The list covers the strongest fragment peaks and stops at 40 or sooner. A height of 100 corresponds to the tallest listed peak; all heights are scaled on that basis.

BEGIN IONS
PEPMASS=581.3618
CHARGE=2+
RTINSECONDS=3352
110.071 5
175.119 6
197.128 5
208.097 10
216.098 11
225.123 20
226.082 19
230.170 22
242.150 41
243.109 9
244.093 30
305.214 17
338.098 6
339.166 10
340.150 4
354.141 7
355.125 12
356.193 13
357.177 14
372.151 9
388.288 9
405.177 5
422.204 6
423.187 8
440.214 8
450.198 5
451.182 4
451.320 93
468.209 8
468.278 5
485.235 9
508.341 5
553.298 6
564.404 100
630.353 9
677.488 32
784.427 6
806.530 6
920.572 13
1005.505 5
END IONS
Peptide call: LQNEILK(tmtpro) (99%)
PTMs: a TMTpro tag on K7
Calculated monoisotopic mass: 1160.7090 Da
Error: +0.1 ppm
Cleavages seen: 5 of 6
Protein match: Cytoskeleton-associated protein 4 (Ckap4, Q8BMK4)
Position in protein: 186-192
Organism: Mus musculus
Neutral mass: 1160.709 Da
Order taken from the database: L1-Q2
Identified fragments:
| m/z | ion |
|---|---|
| 216.098 | int. NE-CO |
| 225.123 | b_2-NH3+ |
| 226.082 | int. NE-H2O |
| 242.150 | b_2+ |
| 243.109 | int. QN |
| 244.093 | int. NE |
| 305.214 | tag ion |
| 339.166 | b_3-NH3+ |
| 354.141 | int. QNE-H2O |
| 356.193 | b_3+ |
| 357.177 | int. NEI |
| 372.151 | int. QNE |
| 451.320 | y_1+ |
| 468.209 | b_4-NH3+ |
| 485.235 | b_4+ |
| 564.404 | y_2+ |
| 677.488 | y_3+ |
| 806.530 | y_4+ |
| 920.572 | y_5+ |

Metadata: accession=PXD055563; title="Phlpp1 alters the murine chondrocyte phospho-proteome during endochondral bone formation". Sample species: Mus musculus. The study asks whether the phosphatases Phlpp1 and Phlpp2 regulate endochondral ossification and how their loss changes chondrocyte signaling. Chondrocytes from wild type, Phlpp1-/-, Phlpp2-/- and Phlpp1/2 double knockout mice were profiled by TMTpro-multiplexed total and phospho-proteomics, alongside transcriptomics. Enzyme used for proteolysis: trypsin. Instrument used: Orbitrap Fusion Lumos.